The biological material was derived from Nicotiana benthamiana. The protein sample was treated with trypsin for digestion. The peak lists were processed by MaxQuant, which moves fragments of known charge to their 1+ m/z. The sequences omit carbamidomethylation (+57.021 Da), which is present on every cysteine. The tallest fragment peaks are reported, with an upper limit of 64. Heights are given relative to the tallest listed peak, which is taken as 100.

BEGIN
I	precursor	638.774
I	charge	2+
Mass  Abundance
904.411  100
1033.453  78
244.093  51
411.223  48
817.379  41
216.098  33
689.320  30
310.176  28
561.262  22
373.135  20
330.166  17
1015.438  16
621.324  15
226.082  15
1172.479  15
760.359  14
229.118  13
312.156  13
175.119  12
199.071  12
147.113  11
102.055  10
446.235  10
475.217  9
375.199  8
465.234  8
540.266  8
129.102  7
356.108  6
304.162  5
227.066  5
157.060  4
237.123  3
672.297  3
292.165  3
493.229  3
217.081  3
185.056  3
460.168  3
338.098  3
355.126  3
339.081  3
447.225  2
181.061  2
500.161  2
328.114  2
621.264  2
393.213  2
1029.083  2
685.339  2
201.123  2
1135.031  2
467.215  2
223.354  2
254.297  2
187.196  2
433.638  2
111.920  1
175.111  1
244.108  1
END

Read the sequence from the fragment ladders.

Converting the precursor at m/z 638.774 (2+) to neutral mass gives 1275.533 Da.

y series from the C-terminal end, starting value H2O + H+ (19.018):
y1 175.119: +156.101 = R
y2 304.162: +129.043 = E
y3 375.199: +71.037 = A
y4 446.235: +71.036 = A
y5 561.262: +115.027 = D
y6 689.320: +128.058 = Q
y7 760.359: +71.039 = A
y8 817.379: +57.020 = G
y9 904.411: +87.032 = S
y10 1033.453: +129.042 = E
Taking the last y ion from MH+ leaves 243.09 = a gap, perhaps D + Q, or E + N, or G + W

Reading from the N-terminal end, the b series starts at a proton (1.007):
b2 244.093: +243.086 = a gap, perhaps D + Q, or E + N, or G + W
b3 373.135: +129.042 = E
b4 460.168: +87.033 = S

Result: [243.086]ESGAQDAAER, incomplete where a mass is shown.

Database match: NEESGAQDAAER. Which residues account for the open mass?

243.086 = NE (calculated 243.086)
Total: 1275.533 Da calculated, 1275.533 Da from the precursor.

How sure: near certain
Identified fragments: 102.055 imm E, 175.119 y1, 199.071 int. ES-H2O, 216.098 a2, 217.081 int. ES, 226.082 b2-H2O, 227.066 b2-NH3, 244.093 b2, 304.162 y2, 355.126 b3-H2O, 356.108 b3-NH3, 373.135 b3, 375.199 y3, 446.235 y4, 460.168 b4, 500.161 b5-NH3, 561.262 y5, 672.297 y6-NH3, 689.320 y6, 760.359 y7, 817.379 y8, 904.411 y9, 1015.438 y10-H2O, 1033.453 y10